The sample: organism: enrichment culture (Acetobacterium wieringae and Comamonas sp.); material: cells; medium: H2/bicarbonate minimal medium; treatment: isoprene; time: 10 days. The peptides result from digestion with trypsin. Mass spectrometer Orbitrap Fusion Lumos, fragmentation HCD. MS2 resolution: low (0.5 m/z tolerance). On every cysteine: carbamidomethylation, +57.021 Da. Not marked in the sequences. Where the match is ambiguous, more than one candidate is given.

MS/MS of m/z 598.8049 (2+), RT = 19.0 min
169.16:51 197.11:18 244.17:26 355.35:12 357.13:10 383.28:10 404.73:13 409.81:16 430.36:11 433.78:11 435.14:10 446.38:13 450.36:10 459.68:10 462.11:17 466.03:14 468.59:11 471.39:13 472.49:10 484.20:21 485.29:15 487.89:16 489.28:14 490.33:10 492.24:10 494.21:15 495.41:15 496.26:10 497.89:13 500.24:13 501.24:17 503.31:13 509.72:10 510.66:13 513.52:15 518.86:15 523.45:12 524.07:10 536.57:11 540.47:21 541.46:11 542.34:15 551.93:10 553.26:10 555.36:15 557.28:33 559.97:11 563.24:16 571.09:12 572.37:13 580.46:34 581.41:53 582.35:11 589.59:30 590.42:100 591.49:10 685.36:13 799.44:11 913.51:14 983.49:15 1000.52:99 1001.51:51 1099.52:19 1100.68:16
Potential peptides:
- PVSNNQGQQPK - 99%
Error: +0.6 ppm
Matched intensity: 35%
Backbone bonds with an ion: 8 of 10
Neutral mass: 1195.595 Da
Order taken from the database: P10-K11
Matched peaks:
1000.52 y9
1001.51 y9 13C
169.16 a2
557.28 y5
589.59 precursor-H2O^2
244.17 y2
1099.52 y10
197.11 b2
1100.68 y10 13C
494.21 b5-H2O
983.49 y9-NH3
913.51 y8
685.36 y6
500.24 y4
799.44 y7